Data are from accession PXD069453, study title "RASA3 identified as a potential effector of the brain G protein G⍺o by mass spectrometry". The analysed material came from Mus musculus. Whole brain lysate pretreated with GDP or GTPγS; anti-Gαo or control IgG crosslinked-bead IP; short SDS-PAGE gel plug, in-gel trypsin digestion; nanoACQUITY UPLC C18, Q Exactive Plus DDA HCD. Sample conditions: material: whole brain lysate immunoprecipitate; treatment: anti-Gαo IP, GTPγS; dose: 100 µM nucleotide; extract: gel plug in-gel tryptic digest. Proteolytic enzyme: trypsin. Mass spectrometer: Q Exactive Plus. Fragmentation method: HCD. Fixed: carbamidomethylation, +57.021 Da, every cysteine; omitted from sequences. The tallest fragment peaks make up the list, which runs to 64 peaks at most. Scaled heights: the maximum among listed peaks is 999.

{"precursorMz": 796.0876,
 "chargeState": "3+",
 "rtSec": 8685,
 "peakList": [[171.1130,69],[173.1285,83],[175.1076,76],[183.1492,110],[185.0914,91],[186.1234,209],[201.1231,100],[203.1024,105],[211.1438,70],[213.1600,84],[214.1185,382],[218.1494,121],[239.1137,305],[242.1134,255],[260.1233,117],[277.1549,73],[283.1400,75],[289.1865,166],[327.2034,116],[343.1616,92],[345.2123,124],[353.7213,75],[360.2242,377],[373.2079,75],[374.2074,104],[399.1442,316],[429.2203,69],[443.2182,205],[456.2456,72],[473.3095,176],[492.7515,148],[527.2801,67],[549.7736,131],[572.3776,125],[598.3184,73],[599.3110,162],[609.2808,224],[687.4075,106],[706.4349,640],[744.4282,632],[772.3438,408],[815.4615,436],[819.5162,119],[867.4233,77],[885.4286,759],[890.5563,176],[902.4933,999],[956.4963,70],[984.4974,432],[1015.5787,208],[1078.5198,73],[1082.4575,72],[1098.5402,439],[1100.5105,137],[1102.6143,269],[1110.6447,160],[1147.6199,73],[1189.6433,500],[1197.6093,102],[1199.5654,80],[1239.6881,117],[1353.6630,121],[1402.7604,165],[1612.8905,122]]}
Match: THCPIYLVNVSSISAGDVIAAAK, 0.99
Modified residues: only the fixed ones; Chemical formula: C105H172N28O33S; Precursor error: +2.0 ppm; Matched intensity: 75%; Bonds covered: 19 of 22; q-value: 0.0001; Measured neutral mass: 2385.241 Da
Peak labels:
* 902.4933 = y10+
* 885.4286 = b7+
* 744.4282 = y8+
* 1189.6433 = y13+
* 1098.5402 = b9+
* 815.4615 = y9+
* 984.4974 = b8+
* 772.3438 = b6+
* 214.1185 = int(VN)
* 360.2242 = y4+
* 399.1442 = b3+
* 239.1137 = b2+
* 1102.6143 = y12+
* 609.2808 = b5+
* 186.1234 = int(VN-CO)
* 1015.5787 = y11+
* 443.2182 = b7++
* 473.3095 = y5+
* 289.1865 = y3+
* 1402.7604 = y15+
* 599.3110 = b10++
* 492.7515 = b8++
* 549.7736 = b9++
* 572.3776 = y6+
* 1353.6630 = b12-H2O+
* 218.1494 = y2+
* 327.2034 = int(LVN)
* 183.1492 = int(PI-CO)
* 687.4075 = y7+
* 374.2074 = int(PIY)
* 1197.6093 = b10+
* 201.1231 = y2-NH3+
* 343.1616 = int(AGDV)
* 213.1600 = int(LV)
* 867.4233 = b7-H2O+
* 277.1549 = int(IY)
* 211.1438 = int(PI)
* 956.4963 = a8+